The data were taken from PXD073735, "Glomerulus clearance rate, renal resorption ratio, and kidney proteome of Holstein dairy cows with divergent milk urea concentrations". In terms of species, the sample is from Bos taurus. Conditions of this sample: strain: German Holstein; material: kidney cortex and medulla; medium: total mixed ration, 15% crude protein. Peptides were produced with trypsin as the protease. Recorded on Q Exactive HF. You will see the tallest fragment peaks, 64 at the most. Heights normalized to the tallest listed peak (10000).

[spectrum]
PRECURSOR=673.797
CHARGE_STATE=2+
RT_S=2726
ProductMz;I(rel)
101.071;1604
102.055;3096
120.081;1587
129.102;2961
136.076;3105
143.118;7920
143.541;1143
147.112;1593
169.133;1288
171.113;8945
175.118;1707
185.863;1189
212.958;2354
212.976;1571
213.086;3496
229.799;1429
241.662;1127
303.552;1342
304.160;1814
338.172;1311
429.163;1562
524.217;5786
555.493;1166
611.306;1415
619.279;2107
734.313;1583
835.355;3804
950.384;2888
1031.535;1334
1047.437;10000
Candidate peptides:
1) GLEPDTDWEER [firm, 99%]
Calculated mass: 1345.5786 Da | Intensity explained: 67% | Bonds covered: 8 of 10 | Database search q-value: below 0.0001 | Species: Bos taurus | Order not shown by the fragments: G1-L2, W8-E9
Identified fragments:
| m/z | ion |
|---|---|
| 102.055 | imm(E) |
| 143.118 | a2+ |
| 171.113 | b2+ |
| 175.118 | y1+ |
| 213.086 | internal PD |
| 304.160 | y2+ |
| 429.163 | internal PDTD |
| 524.217 | y8++ |
| 619.279 | y4+ |
| 734.313 | y5+ |
| 835.355 | y6+ |
| 950.384 | y7+ |
| 1047.437 | y8+ |